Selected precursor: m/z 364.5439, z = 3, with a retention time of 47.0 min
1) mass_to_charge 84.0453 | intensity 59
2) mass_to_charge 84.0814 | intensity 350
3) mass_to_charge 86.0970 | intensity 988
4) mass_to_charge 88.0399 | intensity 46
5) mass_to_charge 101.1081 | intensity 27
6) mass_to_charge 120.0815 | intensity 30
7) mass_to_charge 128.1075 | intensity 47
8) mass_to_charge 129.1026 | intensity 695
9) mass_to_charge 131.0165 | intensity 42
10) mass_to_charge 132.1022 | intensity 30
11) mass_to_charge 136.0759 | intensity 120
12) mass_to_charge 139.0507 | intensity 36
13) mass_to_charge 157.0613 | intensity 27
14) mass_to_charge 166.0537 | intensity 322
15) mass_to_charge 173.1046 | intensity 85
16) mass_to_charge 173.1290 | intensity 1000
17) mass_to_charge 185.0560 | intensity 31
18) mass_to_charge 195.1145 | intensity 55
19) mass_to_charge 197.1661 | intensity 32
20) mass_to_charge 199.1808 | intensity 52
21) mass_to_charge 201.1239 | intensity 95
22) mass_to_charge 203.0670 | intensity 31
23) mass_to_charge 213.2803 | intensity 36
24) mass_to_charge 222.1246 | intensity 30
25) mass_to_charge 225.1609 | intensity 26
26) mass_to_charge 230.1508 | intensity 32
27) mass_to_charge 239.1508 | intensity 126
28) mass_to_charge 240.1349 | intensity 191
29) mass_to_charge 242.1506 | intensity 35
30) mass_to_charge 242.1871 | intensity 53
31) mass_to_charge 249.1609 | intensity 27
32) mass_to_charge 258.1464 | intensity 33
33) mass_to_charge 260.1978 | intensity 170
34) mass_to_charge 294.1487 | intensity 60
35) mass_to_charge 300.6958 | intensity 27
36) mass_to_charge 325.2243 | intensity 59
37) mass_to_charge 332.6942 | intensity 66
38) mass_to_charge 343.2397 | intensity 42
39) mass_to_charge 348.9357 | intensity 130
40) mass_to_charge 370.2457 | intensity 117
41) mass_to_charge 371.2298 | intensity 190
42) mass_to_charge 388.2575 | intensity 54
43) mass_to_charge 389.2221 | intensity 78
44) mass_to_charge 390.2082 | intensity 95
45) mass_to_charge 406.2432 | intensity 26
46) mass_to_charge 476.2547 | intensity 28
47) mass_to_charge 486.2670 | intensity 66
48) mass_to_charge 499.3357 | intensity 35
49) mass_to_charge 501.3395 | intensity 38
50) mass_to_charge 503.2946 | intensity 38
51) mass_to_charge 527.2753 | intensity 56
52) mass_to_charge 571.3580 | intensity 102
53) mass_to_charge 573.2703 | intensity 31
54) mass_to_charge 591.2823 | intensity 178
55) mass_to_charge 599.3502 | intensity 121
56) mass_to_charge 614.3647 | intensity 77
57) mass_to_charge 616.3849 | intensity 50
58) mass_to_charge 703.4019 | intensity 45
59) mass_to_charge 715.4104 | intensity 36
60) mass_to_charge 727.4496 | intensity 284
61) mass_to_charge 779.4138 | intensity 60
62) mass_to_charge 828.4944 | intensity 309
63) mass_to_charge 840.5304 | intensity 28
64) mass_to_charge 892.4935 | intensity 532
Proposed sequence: KLM(+15.99)SDLQKL
P(correct): 0.99
Molecular formula: C47H86N12O15S
Precursor error: +3.9 ppm
Bond coverage: 7 of 8
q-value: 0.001
Residues whose order the peaks leave open: K1-L2
Matched peaks:
1) mass_to_charge 84.0453 | intensity 59 | ion Imm-Q-NH3
2) mass_to_charge 84.0814 | intensity 350 | ion Imm-K-NH3
3) mass_to_charge 86.0970 | intensity 988 | ion Imm-L/I
4) mass_to_charge 88.0399 | intensity 46 | ion Imm-D
5) mass_to_charge 101.1081 | intensity 27 | ion a1
6) mass_to_charge 120.0815 | intensity 30 | ion none
7) mass_to_charge 128.1075 | intensity 47 | ion none
8) mass_to_charge 129.1026 | intensity 695 | ion none
9) mass_to_charge 131.0165 | intensity 42 | ion none
10) mass_to_charge 132.1022 | intensity 30 | ion y1
11) mass_to_charge 136.0759 | intensity 120 | ion none
12) mass_to_charge 139.0507 | intensity 36 | ion none
13) mass_to_charge 157.0613 | intensity 27 | ion none
14) mass_to_charge 166.0537 | intensity 322 | ion none
15) mass_to_charge 173.1046 | intensity 85 | ion none
16) mass_to_charge 173.1290 | intensity 1000 | ion none
17) mass_to_charge 185.0560 | intensity 31 | ion none
18) mass_to_charge 195.1145 | intensity 55 | ion b3²⁺
19) mass_to_charge 197.1661 | intensity 32 | ion none
20) mass_to_charge 199.1808 | intensity 52 | ion none
21) mass_to_charge 201.1239 | intensity 95 | ion none
22) mass_to_charge 203.0670 | intensity 31 | ion none
23) mass_to_charge 213.2803 | intensity 36 | ion none
24) mass_to_charge 222.1246 | intensity 30 | ion none
25) mass_to_charge 225.1609 | intensity 26 | ion b2-NH3
26) mass_to_charge 230.1508 | intensity 32 | ion none
27) mass_to_charge 239.1508 | intensity 126 | ion none
28) mass_to_charge 240.1349 | intensity 191 | ion none
29) mass_to_charge 242.1506 | intensity 35 | ion none
30) mass_to_charge 242.1871 | intensity 53 | ion b2
31) mass_to_charge 249.1609 | intensity 27 | ion none
32) mass_to_charge 258.1464 | intensity 33 | ion none
33) mass_to_charge 260.1978 | intensity 170 | ion y2
34) mass_to_charge 294.1487 | intensity 60 | ion none
35) mass_to_charge 300.6958 | intensity 27 | ion none
36) mass_to_charge 325.2243 | intensity 59 | ion b3-CH4SO
37) mass_to_charge 332.6942 | intensity 66 | ion none
38) mass_to_charge 343.2397 | intensity 42 | ion none
39) mass_to_charge 348.9357 | intensity 130 | ion none
40) mass_to_charge 370.2457 | intensity 117 | ion y3-H2O
41) mass_to_charge 371.2298 | intensity 190 | ion y3-NH3
42) mass_to_charge 388.2575 | intensity 54 | ion y3
43) mass_to_charge 389.2221 | intensity 78 | ion b3
44) mass_to_charge 390.2082 | intensity 95 | ion none
45) mass_to_charge 406.2432 | intensity 26 | ion none
46) mass_to_charge 476.2547 | intensity 28 | ion b4
47) mass_to_charge 486.2670 | intensity 66 | ion none
48) mass_to_charge 499.3357 | intensity 35 | ion none
49) mass_to_charge 501.3395 | intensity 38 | ion y4
50) mass_to_charge 503.2946 | intensity 38 | ion none
51) mass_to_charge 527.2753 | intensity 56 | ion none
52) mass_to_charge 571.3580 | intensity 102 | ion none
53) mass_to_charge 573.2703 | intensity 31 | ion b5-H2O
54) mass_to_charge 591.2823 | intensity 178 | ion b5
55) mass_to_charge 599.3502 | intensity 121 | ion none
56) mass_to_charge 614.3647 | intensity 77 | ion none
57) mass_to_charge 616.3849 | intensity 50 | ion none
58) mass_to_charge 703.4019 | intensity 45 | ion y6
59) mass_to_charge 715.4104 | intensity 36 | ion none
60) mass_to_charge 727.4496 | intensity 284 | ion none
61) mass_to_charge 779.4138 | intensity 60 | ion none
62) mass_to_charge 828.4944 | intensity 309 | ion none
63) mass_to_charge 840.5304 | intensity 28 | ion none
64) mass_to_charge 892.4935 | intensity 532 | ion none

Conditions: The sample derives from Homo sapiens. Conditions of this sample: extract: MHC class I immunoprecipitated peptides. Protease treatment was omitted before the peptides were measured. Acquired on orbitrap.